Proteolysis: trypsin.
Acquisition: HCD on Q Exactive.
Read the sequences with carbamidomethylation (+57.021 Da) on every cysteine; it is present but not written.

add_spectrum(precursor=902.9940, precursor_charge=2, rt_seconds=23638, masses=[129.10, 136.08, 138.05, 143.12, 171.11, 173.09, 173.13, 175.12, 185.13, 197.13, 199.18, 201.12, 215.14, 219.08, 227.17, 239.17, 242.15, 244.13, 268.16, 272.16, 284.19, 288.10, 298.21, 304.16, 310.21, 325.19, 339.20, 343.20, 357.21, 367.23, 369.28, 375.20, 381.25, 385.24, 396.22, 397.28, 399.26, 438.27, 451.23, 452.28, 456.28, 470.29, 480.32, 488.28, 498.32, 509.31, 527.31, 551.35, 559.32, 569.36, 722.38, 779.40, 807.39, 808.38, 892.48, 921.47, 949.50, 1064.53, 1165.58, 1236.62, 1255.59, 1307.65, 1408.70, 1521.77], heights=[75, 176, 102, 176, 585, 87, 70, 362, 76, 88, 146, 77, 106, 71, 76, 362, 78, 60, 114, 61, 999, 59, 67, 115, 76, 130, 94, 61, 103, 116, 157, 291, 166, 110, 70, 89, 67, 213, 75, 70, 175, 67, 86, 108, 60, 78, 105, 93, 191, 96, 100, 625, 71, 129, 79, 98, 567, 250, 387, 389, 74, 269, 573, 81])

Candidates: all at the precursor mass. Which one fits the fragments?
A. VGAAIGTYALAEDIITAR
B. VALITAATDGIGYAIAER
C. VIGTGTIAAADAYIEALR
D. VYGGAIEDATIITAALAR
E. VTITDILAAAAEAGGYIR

B, i.e. VALITAATDGIGYAIAER. Matched b and y ions: 1 for A, 20 for B, 2 for C, 1 for D and 2 for E.

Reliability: 99%
Annotated peaks:
y1	175.12
y2	304.16
y3	375.20
y4	488.28
y5	559.32
y6	722.38
y7	779.40
y8	892.48
y9	949.50
y10	1064.53
y11	1165.58
y12	1236.62
y13	1307.65
y14	1408.70
y15	1521.77
b2	171.11
b3	284.19
b4	397.28
b5	498.32
b6	569.36
b5-H2O	480.32
b6-H2O	551.35
a2	143.12
a4	369.28
internal TA	173.09
internal AL	185.13
internal IT-H2O	197.13
internal LI-CO	199.18
internal IT	215.14
internal LI	227.17
internal TAA	244.13
internal ALI	298.21
internal ITAA	357.21
internal ALIT	399.26
imm(Y)	136.08